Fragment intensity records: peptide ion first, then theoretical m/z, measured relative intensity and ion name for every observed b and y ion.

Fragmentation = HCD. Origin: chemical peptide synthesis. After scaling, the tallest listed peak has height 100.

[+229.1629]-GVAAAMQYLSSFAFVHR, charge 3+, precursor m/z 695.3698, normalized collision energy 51
175.119: 27 <y1>
287.192: 15 <b1>
312.178: 7 <y2>
386.260: 30 <b2>
411.246: 3 <y3>
457.297: 58 <b3>
528.334: 99 <b4>
558.315: 4 <y4>
599.371: 100 <b5>
629.352: 4 <y5>
730.412: 17 <b6>
776.420: 3 <y6>
858.471: 9 <b7>
863.452: 2 <y7>
950.484: 3 <y8>

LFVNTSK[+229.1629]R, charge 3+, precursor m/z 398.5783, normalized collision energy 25
175.119: 2 <y1>
261.160: 6 <b2>
360.732: 2 <y4^2+>
417.753: 16 <y5^2+>
467.288: 100 <y6^2+>
540.822: 67 <y7^2+>

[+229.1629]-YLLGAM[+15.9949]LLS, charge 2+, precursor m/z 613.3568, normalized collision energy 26
219.134: 11 <y2>
332.218: 3 <y3>
506.318: 5 <b2>
619.402: 12 <b3>
676.423: 14 <b4>
747.460: 60 <b5>
894.496: 100 <b6>
1007.580: 64 <b7>